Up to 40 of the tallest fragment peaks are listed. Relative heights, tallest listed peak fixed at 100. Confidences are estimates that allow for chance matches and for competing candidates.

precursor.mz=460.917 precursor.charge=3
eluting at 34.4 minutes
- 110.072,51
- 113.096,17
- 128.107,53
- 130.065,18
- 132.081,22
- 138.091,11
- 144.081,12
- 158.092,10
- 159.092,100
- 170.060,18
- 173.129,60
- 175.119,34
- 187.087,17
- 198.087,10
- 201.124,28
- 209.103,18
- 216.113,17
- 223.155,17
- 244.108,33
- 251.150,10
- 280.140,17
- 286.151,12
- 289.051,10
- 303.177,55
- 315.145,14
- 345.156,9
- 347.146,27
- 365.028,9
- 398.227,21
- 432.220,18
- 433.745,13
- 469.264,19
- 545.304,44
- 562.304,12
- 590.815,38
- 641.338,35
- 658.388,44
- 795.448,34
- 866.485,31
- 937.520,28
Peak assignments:
y1	175.119
y2	303.177
y3	432.220
y4	545.304
y5	658.388
y6	795.448
y6^2+	398.227
y7	866.485
y7^2+	433.745
y8	937.520
y8^2+	469.264
y9^2+	562.304
y10^2+	590.815
y11^2+	641.338
b2	201.124
y1-17	158.092
y2-17	286.151
a2	173.129
AH internal	209.103
GW-28 internal	216.113
HI-28 internal	223.155
GW internal	244.108
HI internal	251.150
AAH internal	280.140
GWA internal	315.145
TGW internal	345.156
H immonium	110.072
W immonium	159.092
Peptide candidates:
1) VTGWAAHIIEQR	99%
Chemical formula: C62H97N19O17; Theoretical neutral mass: 1379.7310 Da; Intensity explained: 79%; From protein: 2-methylcitrate synthase (prpC, P31660); Residues: 351-362; Observed mass: 1379.729 Da; Order taken from the database: none

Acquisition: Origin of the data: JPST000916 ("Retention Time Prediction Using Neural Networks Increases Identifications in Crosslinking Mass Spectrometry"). Material from Escherichia coli was analysed. Sample details: strain: K-12 BW25113; material: cell lysate (soluble high molecular weight proteome); treatment: crosslinked with disuccinimidyl suberate; extract: SEC fractions pooled, SCX and hSAX fractionation; fraction: SCX 18, hSAX 10. The protease used was trypsin. Mass spectrometer used: Q Exactive.